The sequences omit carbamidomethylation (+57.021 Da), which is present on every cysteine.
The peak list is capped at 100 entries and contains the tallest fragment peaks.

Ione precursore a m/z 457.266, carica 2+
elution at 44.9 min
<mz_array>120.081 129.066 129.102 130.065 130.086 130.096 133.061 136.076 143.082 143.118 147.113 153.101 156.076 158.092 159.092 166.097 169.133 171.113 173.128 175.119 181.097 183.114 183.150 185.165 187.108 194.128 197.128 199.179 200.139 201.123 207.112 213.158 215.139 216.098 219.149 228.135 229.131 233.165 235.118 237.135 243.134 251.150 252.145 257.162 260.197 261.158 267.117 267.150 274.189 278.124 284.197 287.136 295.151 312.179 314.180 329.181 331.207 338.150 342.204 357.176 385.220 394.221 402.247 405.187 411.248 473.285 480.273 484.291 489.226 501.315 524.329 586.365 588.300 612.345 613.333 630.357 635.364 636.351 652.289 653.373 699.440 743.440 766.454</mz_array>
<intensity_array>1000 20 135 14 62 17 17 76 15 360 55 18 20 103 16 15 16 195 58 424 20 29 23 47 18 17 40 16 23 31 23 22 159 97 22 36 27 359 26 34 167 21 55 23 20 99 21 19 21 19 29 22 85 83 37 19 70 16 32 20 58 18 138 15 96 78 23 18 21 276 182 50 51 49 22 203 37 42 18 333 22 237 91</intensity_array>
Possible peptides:
  FLELVHR: firm, 99%
Formula: C43H68N12O10
Explained intensity: 51%
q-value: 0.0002
From protein: Pseudouridine synthase (rluC, B4ETC1)
Neutral mass: 912.517 Da
Residues whose order the peaks leave open: none
Identified fragments: [(120.08, "F immonium"), (175.12, "y1"), (233.17, "a2"), (653.37, "y5"), (524.33, "y4"), (243.13, "int LE"), (215.14, "int LE-CO"), (158.09, "y1-NH3"), (261.16, "b2"), (411.25, "y3"), (766.45, "y6"), (295.15, "y2-NH3"), (312.18, "y2"), (185.17, "int LV-CO"), (636.35, "y5-NH3"), (635.36, "y5-H2O"), (237.14, "int VH"), (342.20, "int ELV"), (213.16, "int LV"), (394.22, "y3-NH3")]
Apparently also in the isolation window: AVLEVAGVR (2+), giving b2 171.11, y2 274.19, b3 284.20, y3 331.21, y4 402.25, y5 501.32, y6 630.36, y7 743.44

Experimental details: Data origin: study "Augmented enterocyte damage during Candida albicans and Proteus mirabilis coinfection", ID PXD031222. The study's record names Candida albicans and Proteus mirabilis HI4320. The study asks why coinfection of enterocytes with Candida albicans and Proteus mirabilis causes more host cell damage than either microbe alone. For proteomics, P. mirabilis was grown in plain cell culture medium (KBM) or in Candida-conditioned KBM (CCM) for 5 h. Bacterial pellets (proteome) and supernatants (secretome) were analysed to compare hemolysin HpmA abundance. Conditions of this sample: strain: HI4320; medium: KBM cell culture medium; treatment: none (unconditioned medium); time: 5 h. Digestion: trypsin. Acquisition instrument: Q Exactive HF.